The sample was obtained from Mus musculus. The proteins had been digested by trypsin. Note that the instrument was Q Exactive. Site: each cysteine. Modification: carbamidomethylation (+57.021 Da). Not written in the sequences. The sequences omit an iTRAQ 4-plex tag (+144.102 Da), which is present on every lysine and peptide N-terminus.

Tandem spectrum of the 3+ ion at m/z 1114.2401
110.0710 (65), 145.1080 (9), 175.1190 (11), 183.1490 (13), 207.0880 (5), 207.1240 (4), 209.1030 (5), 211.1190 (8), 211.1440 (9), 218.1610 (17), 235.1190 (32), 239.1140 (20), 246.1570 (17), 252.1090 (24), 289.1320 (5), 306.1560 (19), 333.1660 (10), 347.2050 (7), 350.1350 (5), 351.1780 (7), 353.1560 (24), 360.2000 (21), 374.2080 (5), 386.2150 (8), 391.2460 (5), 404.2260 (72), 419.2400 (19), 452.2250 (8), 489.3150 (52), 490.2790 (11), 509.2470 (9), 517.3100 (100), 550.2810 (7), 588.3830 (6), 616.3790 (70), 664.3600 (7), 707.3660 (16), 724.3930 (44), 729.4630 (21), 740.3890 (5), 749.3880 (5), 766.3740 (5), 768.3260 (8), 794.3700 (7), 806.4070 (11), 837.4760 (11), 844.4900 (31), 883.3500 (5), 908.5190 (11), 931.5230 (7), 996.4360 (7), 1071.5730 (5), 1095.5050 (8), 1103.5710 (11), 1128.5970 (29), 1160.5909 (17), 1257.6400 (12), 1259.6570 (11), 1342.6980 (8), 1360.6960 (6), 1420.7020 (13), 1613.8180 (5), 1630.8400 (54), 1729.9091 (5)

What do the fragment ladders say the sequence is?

The precursor m/z of 1114.2401 at charge 3+ translates to a neutral mass of 3339.698 Da.

Starting from water plus a proton (19.018), the y series reads from the C-terminus:
y1 175.1190: +156.1012 = R
y2 306.1560: +131.0370 = M
y3 419.2400: +113.0840 = L/I
y4 490.2790: +71.0390 = A
y6 724.3930: +234.1140 = a gap consistent with A + Y, or F + S, or H + P
y7 837.4760: +113.0830 = L/I
y8 908.5190: +71.0430 = A
y9 1071.5730: +163.0540 = Y
y10 1128.5970: +57.0240 = G
y11 1257.6400: +129.0430 = E
y12 1420.7020: +163.0620 = Y
y14 1630.8400: +210.1380 = a gap consistent with L/I + P
y15 1729.9091: +99.0691 = V
Whole peptide (MH+) minus the last y ion: 1610.80 = an unresolved gap

The b-ion series, read from the N-terminus, with a start of 1.007 (one proton):
b1 246.1570: +245.1497 = T with the terminal +144.10
b2 347.2050: +101.0480 = T
b3 404.2260: +57.0210 = G
b4 517.3100: +113.0840 = L/I
b5 616.3790: +99.0690 = V
b6 729.4630: +113.0840 = L/I
b7 844.4900: +115.0270 = D
b8 931.5230: +87.0330 = S
b10 1103.5710: +172.0480 = a gap consistent with D + G
b11 1160.5909: +57.0199 = G
b12 1259.6570: +99.0661 = V
b13 1360.6960: +101.0390 = T

The complement of y 1729.9091 lies 251.11 from b 1360.6960: a gap consistent with H + N

What the steps support is TTGLVLDS<gap 172.0480>GVT<gap 251.11>V<gap 210.1380>YEGYAL<gap 234.1140>ALMR; they leave the rest open. L stands for leucine or isoleucine, which have the same mass.

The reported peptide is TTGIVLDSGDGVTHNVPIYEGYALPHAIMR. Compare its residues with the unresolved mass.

GD weighs 172.048, for the gap of 172.0480.
HN weighs 251.102, for the gap of 251.11.
PI weighs 210.137, for the gap of 210.1380.
PH weighs 234.112, for the gap of 234.1140.
Whole peptide: calculated 3339.704 Da, measured 3339.698.

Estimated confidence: very high, 99%
Ions assigned: 517.31 = b4, 404.23 = b3, 616.38 = b5, 110.07 = immonium H, 1630.84 = y14, 489.32 = a4, 724.39 = y6, 235.12 = int PH, 844.49 = b7, 1128.60 = y10, 252.11 = int HN, 353.16 = int THN, 729.46 = b6, 239.11 = int TH, 306.16 = y2, 419.24 = y3, 1160.59 = b11, 246.16 = b1, 218.16 = a1, 707.37 = y6-17, 1420.70 = y12, 183.15 = int PI-28, 1257.64 = y11, 908.52 = y8, 1103.57 = b10, 806.41 = b15^2+, 1259.66 = b12, 490.28 = y4, 837.48 = y7, 175.12 = y1, 211.14 = int PI, 145.11 = intact tag, 386.22 = b3-18, 1342.70 = b13-18, 211.12 = int TH-28, 452.23 = int VTHN, 347.21 = b2, 351.18 = int HNV, 550.28 = int PHAIM, 931.52 = b8, 588.38 = a5, 1360.70 = b13, 1613.82 = y14-17, 289.13 = y2-17, 1071.57 = y9, 350.14 = int YEG, 1729.91 = y15, 749.39 = b14^2+, 374.21 = int PIY, 209.10 = int HA, 207.12 = int PH-28